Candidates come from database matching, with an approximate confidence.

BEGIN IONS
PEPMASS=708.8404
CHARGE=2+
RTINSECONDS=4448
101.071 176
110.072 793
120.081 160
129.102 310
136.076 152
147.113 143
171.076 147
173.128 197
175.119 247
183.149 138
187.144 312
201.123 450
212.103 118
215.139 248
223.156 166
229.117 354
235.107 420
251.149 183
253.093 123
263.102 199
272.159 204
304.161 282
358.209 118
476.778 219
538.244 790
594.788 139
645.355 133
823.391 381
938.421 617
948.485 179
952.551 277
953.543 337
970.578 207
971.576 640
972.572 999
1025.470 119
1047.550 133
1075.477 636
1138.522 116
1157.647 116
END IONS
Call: DLIHDNYIEER
ID confidence: almost certain, 99%
Modifications: none
Theoretical neutral mass: 1415.6681 Da
Mass error: -1.3 ppm
Cleavages seen: 6 of 10
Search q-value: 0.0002
Measured neutral mass: 1415.666 Da
Residues the ladder does not order: D1-L2, N6-E9
Marked peaks: Imm-H = 110.07 | y_8(2+) = 538.24 | y_8 = 1075.48 | y_7 = 938.42 | a_2 = 201.12 | y_6 = 823.39 | b_2 = 229.12 | y_2 = 304.16 | y_1 = 175.12 | int(IH) = 251.15 | int(IH-28) = 223.16 | Imm-Y = 136.08 | y_9(2+) = 594.79 | int(HD) = 253.09

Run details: Enzyme: trypsin. The fragmentation method was HCD.